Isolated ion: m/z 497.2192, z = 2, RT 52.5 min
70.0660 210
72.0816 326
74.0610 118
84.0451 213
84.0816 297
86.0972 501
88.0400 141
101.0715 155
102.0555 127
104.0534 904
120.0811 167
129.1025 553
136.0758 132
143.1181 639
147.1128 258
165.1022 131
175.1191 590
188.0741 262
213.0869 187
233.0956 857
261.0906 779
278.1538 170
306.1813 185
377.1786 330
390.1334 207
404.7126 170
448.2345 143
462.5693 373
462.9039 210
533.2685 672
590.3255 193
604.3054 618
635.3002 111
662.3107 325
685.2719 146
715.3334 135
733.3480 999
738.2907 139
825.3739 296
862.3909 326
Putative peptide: MEEAGVSDR
Match probability: 99%
Modifications: none
Assigned peaks:
70.0660 210 ?
72.0816 326 immonium V
74.0610 118 ?
84.0451 213 immonium E-H2O
84.0816 297 ?
86.0972 501 ?
88.0400 141 immonium D
101.0715 155 ?
102.0555 127 immonium E
104.0534 904 immonium M
120.0811 167 ?
129.1025 553 ?
136.0758 132 ?
143.1181 639 ?
147.1128 258 ?
165.1022 131 ?
175.1191 590 y1
188.0741 262 ?
213.0869 187 ?
233.0956 857 a2
261.0906 779 b2
278.1538 170 ?
306.1813 185 ?
377.1786 330 y3
390.1334 207 b3
404.7126 170 ?
448.2345 143 ?
462.5693 373 ?
462.9039 210 ?
533.2685 672 y5
590.3255 193 ?
604.3054 618 y6
635.3002 111 ?
662.3107 325 ?
685.2719 146 ?
715.3334 135 y7-H2O
733.3480 999 y7
738.2907 139 ?
825.3739 296 ?
862.3909 326 y8

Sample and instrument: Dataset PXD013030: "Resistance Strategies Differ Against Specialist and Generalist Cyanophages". Experimental condition: organism: Synechococcus; treatment: cyanophage infection. The sample was digested using trypsin. The instrument was Q Exactive, and the fragmentation method was HCD.